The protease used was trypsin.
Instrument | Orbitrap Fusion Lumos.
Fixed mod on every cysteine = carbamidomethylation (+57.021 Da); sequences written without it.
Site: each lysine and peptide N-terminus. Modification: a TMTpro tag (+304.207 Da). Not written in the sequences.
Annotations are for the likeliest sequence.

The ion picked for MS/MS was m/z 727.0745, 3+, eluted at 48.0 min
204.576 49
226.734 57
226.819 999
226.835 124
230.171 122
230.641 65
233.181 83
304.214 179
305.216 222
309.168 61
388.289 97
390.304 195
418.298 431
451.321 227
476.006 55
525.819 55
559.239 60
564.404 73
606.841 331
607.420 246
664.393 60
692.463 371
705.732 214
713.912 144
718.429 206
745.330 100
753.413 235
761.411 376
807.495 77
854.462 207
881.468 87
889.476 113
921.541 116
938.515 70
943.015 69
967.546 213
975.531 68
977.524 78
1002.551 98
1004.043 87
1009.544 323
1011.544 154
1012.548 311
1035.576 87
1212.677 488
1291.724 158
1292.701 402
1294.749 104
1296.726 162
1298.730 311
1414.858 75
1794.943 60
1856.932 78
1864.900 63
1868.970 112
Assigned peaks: y2 607.420, y2²⁺ 304.214, y5 921.541, y8 1212.677, y8²⁺ 606.841, y10²⁺ 713.912, y13²⁺ 881.468, b1 418.298, b4 753.413, b5 854.462, b6 967.546, a1 390.304, intact tag 305.216
Top candidate: IYGDTIPGHQADKR
Confidence: probable, 90%
PTMs: only the fixed ones
Calculated monoisotopic mass: 2178.2042 Da
Precursor mass error: -1.2 ppm
Matched intensity: 32%
Bond coverage: 6 of 13
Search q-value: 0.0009
Precursor neutral mass: 2178.202 Da
Order not shown by the fragments: Y2-D4, P7-H9, Q10-D12, K13-R14